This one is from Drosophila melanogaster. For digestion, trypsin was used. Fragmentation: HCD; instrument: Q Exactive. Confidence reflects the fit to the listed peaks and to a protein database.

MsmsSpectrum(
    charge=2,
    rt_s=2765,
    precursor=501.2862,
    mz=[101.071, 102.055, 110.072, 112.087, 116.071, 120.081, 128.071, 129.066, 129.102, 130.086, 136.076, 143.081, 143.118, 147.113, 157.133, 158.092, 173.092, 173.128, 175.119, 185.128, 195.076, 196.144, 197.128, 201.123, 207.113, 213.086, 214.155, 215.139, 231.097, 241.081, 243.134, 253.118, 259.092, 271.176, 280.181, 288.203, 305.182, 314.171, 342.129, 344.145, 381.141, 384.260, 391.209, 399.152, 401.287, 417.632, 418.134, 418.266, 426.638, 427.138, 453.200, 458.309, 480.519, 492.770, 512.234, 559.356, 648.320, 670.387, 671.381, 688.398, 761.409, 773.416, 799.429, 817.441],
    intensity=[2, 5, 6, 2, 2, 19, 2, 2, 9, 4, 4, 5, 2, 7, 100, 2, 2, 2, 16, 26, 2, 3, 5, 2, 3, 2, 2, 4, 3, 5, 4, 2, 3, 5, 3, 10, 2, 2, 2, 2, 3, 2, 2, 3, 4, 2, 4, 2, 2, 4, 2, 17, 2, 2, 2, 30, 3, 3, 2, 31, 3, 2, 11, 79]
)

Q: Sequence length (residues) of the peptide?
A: Number of residues: 9.

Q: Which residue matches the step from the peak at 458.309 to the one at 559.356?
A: The interval measures 101.047 and matches threonine (T), residue mass 101.048.

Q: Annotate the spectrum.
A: y1 +R at 175.119, y2 +L at 288.203, y3 +L at 401.287, y4 +G at 458.309, y5 +T at 559.356, y5²⁺ at 280.181, y6 +E at 688.398, y7 +E at 817.441, b2 +AI at 185.128, b3 +E at 314.171, y1-NH3 at 158.092, y2-NH3 at 271.176, y3-NH3 at 384.260, y6-H2O at 670.387, y7-H2O at 799.429, a2 at 157.133, parent-NH3²⁺ at 492.770, ET-H2O internal at 213.086, IE-CO internal at 215.139, ET internal at 231.097, EE-H2O internal at 241.081, IE internal at 243.134, EE internal at 259.092, Imm-E at 102.055, Imm-R-NH3 at 112.087

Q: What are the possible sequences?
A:
1. AIEETGLLR, probability 0.99